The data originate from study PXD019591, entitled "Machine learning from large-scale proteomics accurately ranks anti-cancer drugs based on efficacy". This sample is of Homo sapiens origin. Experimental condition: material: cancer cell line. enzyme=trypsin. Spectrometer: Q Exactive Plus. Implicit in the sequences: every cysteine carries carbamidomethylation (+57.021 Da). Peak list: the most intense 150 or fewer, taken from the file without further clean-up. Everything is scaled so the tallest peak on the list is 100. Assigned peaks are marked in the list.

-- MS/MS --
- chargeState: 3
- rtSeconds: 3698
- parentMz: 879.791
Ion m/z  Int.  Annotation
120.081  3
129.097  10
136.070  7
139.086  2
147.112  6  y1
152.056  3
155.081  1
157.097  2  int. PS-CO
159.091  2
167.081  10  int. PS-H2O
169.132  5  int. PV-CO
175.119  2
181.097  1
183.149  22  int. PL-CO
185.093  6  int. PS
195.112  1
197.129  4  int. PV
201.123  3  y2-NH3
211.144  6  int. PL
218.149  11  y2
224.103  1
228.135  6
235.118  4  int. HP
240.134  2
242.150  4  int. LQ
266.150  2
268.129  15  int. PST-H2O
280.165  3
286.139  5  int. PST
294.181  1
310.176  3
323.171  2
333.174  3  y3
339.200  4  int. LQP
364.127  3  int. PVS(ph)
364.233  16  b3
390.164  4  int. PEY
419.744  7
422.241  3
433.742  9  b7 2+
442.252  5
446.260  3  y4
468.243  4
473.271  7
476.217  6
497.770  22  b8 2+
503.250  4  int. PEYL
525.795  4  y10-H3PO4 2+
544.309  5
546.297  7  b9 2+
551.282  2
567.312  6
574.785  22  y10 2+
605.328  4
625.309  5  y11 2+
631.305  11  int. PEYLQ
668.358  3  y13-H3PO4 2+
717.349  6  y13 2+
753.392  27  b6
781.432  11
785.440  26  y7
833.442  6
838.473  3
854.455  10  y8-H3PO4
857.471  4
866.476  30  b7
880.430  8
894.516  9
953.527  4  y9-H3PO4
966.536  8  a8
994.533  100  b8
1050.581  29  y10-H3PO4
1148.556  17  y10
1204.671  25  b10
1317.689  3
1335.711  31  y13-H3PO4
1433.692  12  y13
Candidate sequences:
#1 ILHPEYLQPLPSTPVS(ph)PIELDAK (prob. 0.99)
Mods: phosphorylation on S16
Calculated monoisotopic mass: 2636.3503 Da
Explained intensity: 79%
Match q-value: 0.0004
Protein's organism: Homo sapiens
Cleavage: one end was not made by the enzyme
Residues whose order the peaks leave open: I1-H3, P4-Y6, P11-S12, P14-S16, P17-E19